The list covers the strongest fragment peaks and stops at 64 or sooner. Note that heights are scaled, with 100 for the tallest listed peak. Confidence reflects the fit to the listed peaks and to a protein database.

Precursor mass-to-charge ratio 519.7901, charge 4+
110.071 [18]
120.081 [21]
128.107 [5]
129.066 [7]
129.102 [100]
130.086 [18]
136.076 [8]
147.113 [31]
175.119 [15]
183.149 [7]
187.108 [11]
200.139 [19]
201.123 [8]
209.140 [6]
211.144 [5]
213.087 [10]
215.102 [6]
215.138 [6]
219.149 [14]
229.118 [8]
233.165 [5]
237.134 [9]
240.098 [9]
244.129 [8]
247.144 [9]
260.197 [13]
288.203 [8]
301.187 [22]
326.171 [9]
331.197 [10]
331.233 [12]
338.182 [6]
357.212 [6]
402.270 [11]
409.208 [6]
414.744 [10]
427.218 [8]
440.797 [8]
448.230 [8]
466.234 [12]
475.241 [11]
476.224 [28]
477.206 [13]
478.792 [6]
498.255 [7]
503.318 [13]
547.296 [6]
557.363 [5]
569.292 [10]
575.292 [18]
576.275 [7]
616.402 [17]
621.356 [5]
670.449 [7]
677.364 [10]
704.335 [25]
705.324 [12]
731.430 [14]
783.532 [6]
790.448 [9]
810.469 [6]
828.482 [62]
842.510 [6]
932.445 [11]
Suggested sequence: QQ(deam)VHVELDVAKPDLTAALK, good; alternatively Q(deam)QVHVELDVAKPDLTAALK, speculative
PTMs: deamidation on Q2
Monoisotopic mass: 2075.1263 Da
Precursor error: +2.4 ppm
From protein: Glial fibrillary acidic protein (GFAP, P14136)
Precursor neutral mass: 2075.131 Da
Annotation, assuming the first: 147.11 y1, 260.20 y2, 331.23 y3, 402.27 y4, 503.32 y5, 616.40 y6, 731.43 y7, 828.48 y8, 414.74 y8^2, 478.79 y9^2, 621.36 y12^2, 129.10 y1-18, 130.09 y1-17, 357.21 y7-18^2, 810.47 y8-18, 240.10 b2-18, 476.22 b4-18, 477.21 b4-17, 575.29 b5-18, 576.28 b5-17, 704.34 b6-18, 705.32 b6-17, 932.45 b8-18, 187.11 int DV-28, 200.14 int AK, 201.12 int Q(deam)V-28, 209.14 int VH-28, 213.09 int PD, 215.10 int DV, 215.14 int LT, 229.12 int Q(deam)V, 237.13 int VH, 244.13 int TAA, 326.17 int PDL, 427.22 int PDLT, 498.26 int PDLTA, 569.29 int PDLTAA, 110.07 imm H

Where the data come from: Sample species: Homo sapiens. Sample details: clinical group: histologically normal; time: adult; material: spinal cord; extract: SDS-PAGE gel protein fractionation; method: gel fractionation, LTQ Orbitrap Elite; fraction: 08. The proteins had been digested by trypsin. Acquired with HCD fragmentation.